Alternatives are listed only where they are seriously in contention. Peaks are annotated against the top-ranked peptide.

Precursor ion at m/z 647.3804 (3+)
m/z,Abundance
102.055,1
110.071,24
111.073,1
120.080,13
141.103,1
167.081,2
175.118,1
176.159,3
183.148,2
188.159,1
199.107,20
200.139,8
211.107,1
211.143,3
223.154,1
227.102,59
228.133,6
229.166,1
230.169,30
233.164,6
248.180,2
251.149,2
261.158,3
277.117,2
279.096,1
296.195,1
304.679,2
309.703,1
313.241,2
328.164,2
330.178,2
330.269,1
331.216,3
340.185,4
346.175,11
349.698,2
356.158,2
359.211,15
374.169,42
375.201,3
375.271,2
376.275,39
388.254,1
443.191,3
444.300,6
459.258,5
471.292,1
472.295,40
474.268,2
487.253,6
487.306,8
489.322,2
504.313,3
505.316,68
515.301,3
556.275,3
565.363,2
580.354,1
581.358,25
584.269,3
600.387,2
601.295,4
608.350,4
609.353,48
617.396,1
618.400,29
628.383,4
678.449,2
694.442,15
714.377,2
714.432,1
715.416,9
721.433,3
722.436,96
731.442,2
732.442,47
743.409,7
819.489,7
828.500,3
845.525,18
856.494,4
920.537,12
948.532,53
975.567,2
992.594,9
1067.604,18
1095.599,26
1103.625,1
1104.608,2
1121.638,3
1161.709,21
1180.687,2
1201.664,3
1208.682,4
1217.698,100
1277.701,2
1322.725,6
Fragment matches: 102.055 [E immonium] | 110.071 [H immonium] | 120.080 [F immonium] | 183.148 [LP-28 internal] | 199.107 [PE-28 internal] | 200.139 [LN-28 internal] | 211.143 [LP internal] | 223.154 [LH-28 internal] | 227.102 [PE internal] | 228.133 [LN internal] | 230.169 [whole tag] | 233.164 [FL-28 internal] | 251.149 [LH internal] | 261.158 [FL internal] | 277.117 [EF internal] | 309.703 [y3(2+)] | 331.216 [a1] | 340.185 [LPE internal] | 356.158 [PEF-18 internal] | 359.211 [b1] | 374.169 [PEF internal] | 375.201 [FLN internal] | 376.275 [y1] | 444.300 [a2] | 472.295 [b2] | 487.253 [LPEF internal] | 487.306 [y2-18] | 505.316 [y2] | 581.358 [a3] | 600.387 [y3-18] | 601.295 [PEFLN internal] | 609.353 [b3] | 618.400 [y3] | 694.442 [a4] | 714.377 [PEFLNI internal] | 714.432 [y4-18] | 715.416 [y4-17] | 722.436 [b4] | 732.442 [y4] | 819.489 [b5] | 828.500 [y5-17] | 845.525 [y5] | 920.537 [a6] | 948.532 [b6] | 975.567 [y6-17] | 992.594 [y6] | 1067.604 [a7] | 1095.599 [b7] | 1103.625 [y7-18] | 1104.608 [y7-17] | 1121.638 [y7] | 1180.687 [a8] | 1201.664 [y8-17] | 1208.682 [b8] | 1322.725 [b9]
Candidate: (tmt)-ELHLPEFLNIEK(tmt)
Probability correct: 0.99
Formula: C85[13C]8H148N18[15N]2O24
Monoisotopic mass: 1939.1184 Da
Error: +0.5 ppm
Intensity explained: 80%
Cleavages seen: 11 of 11
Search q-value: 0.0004
Measured neutral mass: 1939.119 Da

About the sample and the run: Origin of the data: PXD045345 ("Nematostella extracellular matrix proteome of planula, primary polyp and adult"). Biological source: Nematostella vectensis. Enzyme used for proteolysis: trypsin. Instrument used: Q Exactive.